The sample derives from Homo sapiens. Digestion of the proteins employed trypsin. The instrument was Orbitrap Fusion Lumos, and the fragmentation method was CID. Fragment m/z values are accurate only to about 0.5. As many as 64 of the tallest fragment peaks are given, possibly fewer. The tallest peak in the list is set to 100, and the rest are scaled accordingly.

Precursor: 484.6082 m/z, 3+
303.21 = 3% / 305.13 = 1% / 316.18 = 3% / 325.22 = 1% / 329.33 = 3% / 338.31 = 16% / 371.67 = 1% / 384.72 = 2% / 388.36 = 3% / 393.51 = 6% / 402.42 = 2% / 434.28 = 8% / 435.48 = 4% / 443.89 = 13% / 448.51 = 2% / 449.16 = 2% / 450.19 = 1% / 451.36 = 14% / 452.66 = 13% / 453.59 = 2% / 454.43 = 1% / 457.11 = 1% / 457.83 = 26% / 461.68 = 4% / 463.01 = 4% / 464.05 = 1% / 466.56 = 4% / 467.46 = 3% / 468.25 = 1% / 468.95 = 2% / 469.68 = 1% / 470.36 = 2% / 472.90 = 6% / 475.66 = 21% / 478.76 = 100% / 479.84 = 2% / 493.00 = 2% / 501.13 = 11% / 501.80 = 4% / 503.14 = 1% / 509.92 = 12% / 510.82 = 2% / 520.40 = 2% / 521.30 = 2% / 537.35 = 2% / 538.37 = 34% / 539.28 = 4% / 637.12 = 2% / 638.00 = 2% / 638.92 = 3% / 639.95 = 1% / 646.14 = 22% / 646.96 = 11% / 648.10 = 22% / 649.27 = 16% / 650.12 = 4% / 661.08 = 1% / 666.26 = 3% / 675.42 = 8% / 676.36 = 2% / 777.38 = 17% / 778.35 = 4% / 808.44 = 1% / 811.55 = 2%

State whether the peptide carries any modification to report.
Yes, this peptide carries a TMTpro tag on the N-terminus and a TMTpro tag on K7.

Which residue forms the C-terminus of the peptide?
The residue is lysine (K).

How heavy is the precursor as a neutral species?
(m/z − 1.00728) × 3 = 1450.803 Da.

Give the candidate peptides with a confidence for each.
[+304.2071]-ESQQHSK[+304.2071]
Assignment confidence: near certain, 99%

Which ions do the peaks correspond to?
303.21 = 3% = none / 305.13 = 1% = none / 316.18 = 3% = none / 325.22 = 1% = none / 329.33 = 3% = none / 338.31 = 16% = y3^2+ / 371.67 = 1% = none / 384.72 = 2% = none / 388.36 = 3% = none / 393.51 = 6% = none / 402.42 = 2% = none / 434.28 = 8% = none / 435.48 = 4% = none / 443.89 = 13% = none / 448.51 = 2% = none / 449.16 = 2% = none / 450.19 = 1% = none / 451.36 = 14% = y1 / 452.66 = 13% = none / 453.59 = 2% = none / 454.43 = 1% = none / 457.11 = 1% = none / 457.83 = 26% = none / 461.68 = 4% = none / 463.01 = 4% = none / 464.05 = 1% = none / 466.56 = 4% = none / 467.46 = 3% = none / 468.25 = 1% = none / 468.95 = 2% = none / 469.68 = 1% = none / 470.36 = 2% = none / 472.90 = 6% = none / 475.66 = 21% = none / 478.76 = 100% = prec-H2O^3+ / 479.84 = 2% = none / 493.00 = 2% = none / 501.13 = 11% = b6^2+ or y6-H2O^2+ / 501.80 = 4% = none / 503.14 = 1% = none / 509.92 = 12% = y6^2+ / 510.82 = 2% = none / 520.40 = 2% = none / 521.30 = 2% = none / 537.35 = 2% = none / 538.37 = 34% = y2 / 539.28 = 4% = y2 13C / 637.12 = 2% = none / 638.00 = 2% = none / 638.92 = 3% = none / 639.95 = 1% = none / 646.14 = 22% = none / 646.96 = 11% = none / 648.10 = 22% = none / 649.27 = 16% = none / 650.12 = 4% = none / 661.08 = 1% = none / 666.26 = 3% = none / 675.42 = 8% = y3 / 676.36 = 2% = y3 13C / 777.38 = 17% = b4 / 778.35 = 4% = b4 13C / 808.44 = 1% = none / 811.55 = 2% = none

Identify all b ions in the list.
b4.

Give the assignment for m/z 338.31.
m/z 338.31 is labelled y3^2+, which refers to the last 3 residues (HSK), charge 2+.